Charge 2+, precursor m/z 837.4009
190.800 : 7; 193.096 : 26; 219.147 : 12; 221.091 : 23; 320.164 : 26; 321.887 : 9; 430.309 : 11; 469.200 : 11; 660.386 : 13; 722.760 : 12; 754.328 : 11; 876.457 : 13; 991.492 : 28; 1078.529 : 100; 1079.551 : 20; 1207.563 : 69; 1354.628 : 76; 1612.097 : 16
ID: GYVFESDTDTEVIAK
Chance of being right: 0.99
Other contenders: nothing close
Mods: none
Elemental formula: C74H112N16O28
Calculated mass: 1672.7832 Da
Precursor error: +2.4 ppm
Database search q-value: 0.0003
Fragment assignments:
- 193.096: a2+
- 221.091: b2+
- 320.164: b3+
- 430.309: y4+
- 660.386: y6+
- 876.457: y8+
- 991.492: y9+
- 1078.529: y10+
- 1207.563: y11+
- 1354.628: y12+

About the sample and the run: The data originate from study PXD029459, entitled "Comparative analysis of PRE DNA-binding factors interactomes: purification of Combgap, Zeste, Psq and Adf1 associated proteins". The sample derives from Drosophila melanogaster. Affinity purification coupled to mass spectrometry was used to identify proteins associated with four Polycomb Response Element DNA-binding factors (Combgap, Psq, Zeste and Adf1) in Drosophila. Nuclear extracts from S2 cells were immunoprecipitated with polyclonal antibodies against each factor or with non-immune rabbit IgG as a control, each in triplicate. Sample conditions: strain: S2 cells; material: nuclear extract; extract: immunoprecipitation eluate. Protease for the digest: trypsin. Spectra from Orbitrap Fusion Lumos.